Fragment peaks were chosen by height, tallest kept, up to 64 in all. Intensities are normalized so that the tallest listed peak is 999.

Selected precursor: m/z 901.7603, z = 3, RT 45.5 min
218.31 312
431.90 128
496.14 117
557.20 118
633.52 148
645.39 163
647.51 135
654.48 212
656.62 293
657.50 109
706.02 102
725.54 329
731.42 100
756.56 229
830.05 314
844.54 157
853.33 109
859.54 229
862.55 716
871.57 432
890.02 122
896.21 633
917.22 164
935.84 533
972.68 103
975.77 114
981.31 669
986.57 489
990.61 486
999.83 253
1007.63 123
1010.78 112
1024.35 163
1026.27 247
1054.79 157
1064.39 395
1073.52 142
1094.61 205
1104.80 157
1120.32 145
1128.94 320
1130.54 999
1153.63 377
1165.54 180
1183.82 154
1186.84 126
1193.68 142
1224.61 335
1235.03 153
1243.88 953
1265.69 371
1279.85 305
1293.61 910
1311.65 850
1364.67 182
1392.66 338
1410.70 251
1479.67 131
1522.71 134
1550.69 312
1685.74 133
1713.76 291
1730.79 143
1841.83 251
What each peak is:
ion	m/z
y2 +AK	218.31
y4 +YD	496.14
y6 +GT	654.48
y7 +A	725.54
y8 +H	862.55
y8(2+)	431.90
y9 +K	990.61
y10 +Y	1153.63
y11 +A	1224.61
y12 +S	1311.65
y12(2+)	656.62
y13 +V	1410.70
y13(2+)	706.02
y16(2+) +SGY	859.54
y17(2+) +D	917.22
y19(2+) +VD	1024.35
b7	756.56
b8 +D	871.57
b9 +D	986.57
b10 +S	1073.52
b11 +G	1130.54
b12 +Y	1293.61
b13 +V	1392.66
b14 +S	1479.67
b15 +A	1550.69
b16 +Y	1713.76
b17 +K	1841.83
b21(2+)	1104.80
b23(2+) +YD	1243.88
y8-H2O	844.54
y9-H2O	972.68
b18-H2O(2+)	981.31
b12(2+) or y12-H2O(2+)	647.51
b24(3+) or b8-H2O	853.33
p-H2O(3+)	896.21
Proposed peptide: SGRENIVDDSGYVSAYKHAGTYDAK, 0.99
Mods: none; Chemical formula: C116H175N33O42; Matched intensity: 69%; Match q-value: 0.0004; Source protein: Tubulin polymerization-promoting protein family member 3 (TPPP3, A0ABM5ETQ8); Protein's organism: Pogona vitticeps; Observed mass: 2702.259 Da; Stretches of unproven order: S1-I6, G20-T21, Y22-D23, A24-K25

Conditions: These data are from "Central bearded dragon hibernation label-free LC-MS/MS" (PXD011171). The material is from Pogona vitticeps. Proteolysis was carried out with trypsin. Source instrument: Orbitrap Fusion Lumos. The fragment scans are low resolution (about ±0.5 m/z).